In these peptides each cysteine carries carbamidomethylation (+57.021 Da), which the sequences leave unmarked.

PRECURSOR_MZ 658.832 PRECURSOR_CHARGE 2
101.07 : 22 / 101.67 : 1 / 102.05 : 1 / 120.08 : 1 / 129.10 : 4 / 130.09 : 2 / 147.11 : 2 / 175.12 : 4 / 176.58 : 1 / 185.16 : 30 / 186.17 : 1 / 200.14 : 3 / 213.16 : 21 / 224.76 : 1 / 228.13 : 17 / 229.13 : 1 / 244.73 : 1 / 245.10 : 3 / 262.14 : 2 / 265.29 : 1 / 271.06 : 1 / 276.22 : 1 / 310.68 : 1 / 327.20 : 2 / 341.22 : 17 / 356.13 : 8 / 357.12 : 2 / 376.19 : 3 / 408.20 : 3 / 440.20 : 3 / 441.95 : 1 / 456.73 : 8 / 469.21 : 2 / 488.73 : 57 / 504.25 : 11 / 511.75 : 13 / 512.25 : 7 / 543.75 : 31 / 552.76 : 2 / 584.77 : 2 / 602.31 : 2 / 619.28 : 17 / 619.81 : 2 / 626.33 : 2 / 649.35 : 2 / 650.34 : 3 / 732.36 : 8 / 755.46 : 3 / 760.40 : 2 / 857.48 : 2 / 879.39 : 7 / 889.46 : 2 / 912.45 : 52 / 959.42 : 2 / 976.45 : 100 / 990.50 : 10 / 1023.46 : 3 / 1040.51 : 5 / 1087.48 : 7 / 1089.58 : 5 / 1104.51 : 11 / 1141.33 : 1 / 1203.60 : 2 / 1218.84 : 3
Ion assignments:
| m/z | ion |
|---|---|
| 175.12 | y1 |
| 376.19 | y3 |
| 504.25 | y4 |
| 619.28 | y5 |
| 732.36 | y6 |
| 879.39 | y7 |
| 440.20 | y7^2 |
| 976.45 | y8 |
| 488.73 | y8^2 |
| 1104.51 | y9 |
| 552.76 | y9^2 |
| 213.16 | b2 |
| 341.22 | b3 |
| 408.20 | y7-CH4SO^2 |
| 912.45 | y8-CH4SO |
| 959.42 | y8-NH3 |
| 456.73 | y8-CH4SO^2 |
| 1040.51 | y9-CH4SO |
| 1087.48 | y9-NH3 |
| 543.75 | y9-H2O^2 |
| 185.16 | a2 |
| 200.14 | int VQ-CO |
| 228.13 | int VQ |
| 245.10 | int PM[Oxidation] |
| 101.07 | immonium Q |
| 186.17 | a2 M+1 |
Peptide candidates:
#1 IVQPM[Oxidation]IDQSNR (near certain)
Modifications: oxidation on M5 | Elemental formula: C54H93N17O19S | Theoretical neutral mass: 1315.6554 Da

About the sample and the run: organism=Homo sapiens. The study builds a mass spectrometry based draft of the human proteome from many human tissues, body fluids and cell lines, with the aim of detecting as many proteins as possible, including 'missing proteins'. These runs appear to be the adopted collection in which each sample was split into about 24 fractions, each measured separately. The protease used was trypsin. Fragmentation by HCD.